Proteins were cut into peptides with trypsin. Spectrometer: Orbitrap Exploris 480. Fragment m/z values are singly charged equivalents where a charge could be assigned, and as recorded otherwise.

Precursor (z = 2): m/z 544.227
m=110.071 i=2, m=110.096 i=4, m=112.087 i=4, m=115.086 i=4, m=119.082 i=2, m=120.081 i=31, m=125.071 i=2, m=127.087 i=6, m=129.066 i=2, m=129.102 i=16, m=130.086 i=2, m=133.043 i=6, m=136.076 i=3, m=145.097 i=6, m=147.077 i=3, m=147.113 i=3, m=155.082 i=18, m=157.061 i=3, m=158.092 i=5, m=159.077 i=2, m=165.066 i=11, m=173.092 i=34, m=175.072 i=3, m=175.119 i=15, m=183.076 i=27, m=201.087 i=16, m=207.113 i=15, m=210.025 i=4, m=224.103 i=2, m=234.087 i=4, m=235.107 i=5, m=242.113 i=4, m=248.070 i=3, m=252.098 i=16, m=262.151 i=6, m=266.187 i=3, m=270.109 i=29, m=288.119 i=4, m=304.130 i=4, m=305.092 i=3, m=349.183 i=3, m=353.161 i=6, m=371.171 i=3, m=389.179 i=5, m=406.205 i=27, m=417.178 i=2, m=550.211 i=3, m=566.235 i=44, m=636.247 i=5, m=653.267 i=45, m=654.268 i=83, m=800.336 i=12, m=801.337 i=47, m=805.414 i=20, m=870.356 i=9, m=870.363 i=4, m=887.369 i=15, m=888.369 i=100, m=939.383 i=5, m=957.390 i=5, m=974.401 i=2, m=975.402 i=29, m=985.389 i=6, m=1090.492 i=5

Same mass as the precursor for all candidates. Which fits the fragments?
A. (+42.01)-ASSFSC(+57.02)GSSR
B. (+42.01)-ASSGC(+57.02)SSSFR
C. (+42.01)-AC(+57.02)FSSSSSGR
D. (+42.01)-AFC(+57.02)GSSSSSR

A
The b and y ion matches total 11 for A, 6 for B, 3 for C and 4 for D.

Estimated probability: 0.85
Interpreted peaks:
- y6, 653.267
- y5, 566.235
- a2, 173.092
- imm. F, 120.081
- b3-H2O, 270.109
- b2-H2O, 183.076
- y4, 406.205
- b2, 201.087
- y1, 175.119
- y8, 887.369
- internal SF-CO, 207.113
- y7, 800.336
- y2, 262.151
- imm. C(cam), 133.043
- internal SF, 235.107
- y6-NH3, 636.247
- y4-NH3, 389.179
- y1-NH3, 158.092
- imm. R-NH3, 112.087
- b3, 288.119
- internal SS, 175.072
- internal SS-H2O, 157.061
- internal SS-CO, 147.077
- internal SC(+57.02)G, 305.092
- y3, 349.183
- internal SC(+57.02), 248.070
- y9, 974.401
- b4-H2O, 417.178